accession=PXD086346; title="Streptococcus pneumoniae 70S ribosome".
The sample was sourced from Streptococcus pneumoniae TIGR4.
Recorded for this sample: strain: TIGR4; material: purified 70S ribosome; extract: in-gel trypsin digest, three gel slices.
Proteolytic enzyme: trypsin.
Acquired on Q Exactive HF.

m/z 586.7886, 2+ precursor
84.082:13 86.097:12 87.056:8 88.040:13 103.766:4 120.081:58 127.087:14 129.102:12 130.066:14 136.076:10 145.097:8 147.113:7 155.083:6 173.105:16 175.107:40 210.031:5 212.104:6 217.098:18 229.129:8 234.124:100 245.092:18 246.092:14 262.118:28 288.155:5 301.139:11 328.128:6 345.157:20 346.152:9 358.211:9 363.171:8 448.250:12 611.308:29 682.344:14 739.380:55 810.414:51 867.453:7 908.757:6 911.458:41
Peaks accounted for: 448.250 is y(4), 611.308 is y(5) +Y, 682.344 is y(6) +A, 739.380 is y(7) +G, 810.414 is y(8) +A, 911.458 is y(9) +T, 262.118 is b(2) +NF, 363.171 is b(3) +T, 229.129 is y(2)-NH3, 245.092 is b(2)-NH3, 345.157 is b(3)-H2O, 87.056 is a(1), 234.124 is a(2), 120.081 is Imm-F, 136.076 is Imm-Y
Best candidate: NFTAGAYTTAR
Match confidence: confident, 99%
Mods: none
Formula: C51H77N15O17
Calculated mass: 1171.5622 Da
Precursor error: +0.4 ppm
Backbone bonds with an ion: 6 of 10
Protein match: Oligopeptide-binding protein AliB (aliB, P0A4G0)
Organism: Streptococcus pneumoniae
Stretches of unproven order: N1-F2, T8-R11